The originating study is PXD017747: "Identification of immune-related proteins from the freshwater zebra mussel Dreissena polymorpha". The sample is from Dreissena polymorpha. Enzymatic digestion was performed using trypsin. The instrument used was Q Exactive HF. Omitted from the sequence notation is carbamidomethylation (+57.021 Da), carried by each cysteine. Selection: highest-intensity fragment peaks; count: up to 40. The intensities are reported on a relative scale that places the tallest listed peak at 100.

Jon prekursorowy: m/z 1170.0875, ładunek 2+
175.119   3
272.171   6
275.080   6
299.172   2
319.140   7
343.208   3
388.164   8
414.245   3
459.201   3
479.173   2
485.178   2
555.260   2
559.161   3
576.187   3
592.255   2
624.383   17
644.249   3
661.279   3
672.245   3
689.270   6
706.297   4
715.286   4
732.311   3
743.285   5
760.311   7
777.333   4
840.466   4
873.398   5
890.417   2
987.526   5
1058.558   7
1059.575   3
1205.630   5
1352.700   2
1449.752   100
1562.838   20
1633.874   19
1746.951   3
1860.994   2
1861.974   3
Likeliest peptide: NGFCNLALPFFAFSEPIAAPR
Posterior probability: 99%
Modifications: only the fixed ones | Precursor mass error: +1.5 ppm | Share of listed intensity explained: 87% | Cleavages seen: 15 of 20 | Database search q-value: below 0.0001 | From protein: E1 ubiquitin-activating enzyme (DPMN_121144, A0A9D4JP70) | Residues: 919-939 | Taxon: Dreissena polymorpha | Order taken from the database: N1-F3, F13-E15, P16-I17
What each peak is:
175.119 y1
272.171 y2
343.208 y3
414.245 y4
624.383 y6
987.526 y9
1058.558 y10
1205.630 y11
1352.700 y12
1449.752 y13
1562.838 y14
1633.874 y15
1746.951 y16
1860.994 y17
319.140 b3
479.173 b4
706.297 b6
777.333 b7
890.417 b8
576.187 b5-NH3
689.270 b6-NH3
760.311 b7-NH3
873.398 b8-NH3
275.080 internal CN
299.172 internal NLA
388.164 internal CNL
459.201 internal CNLA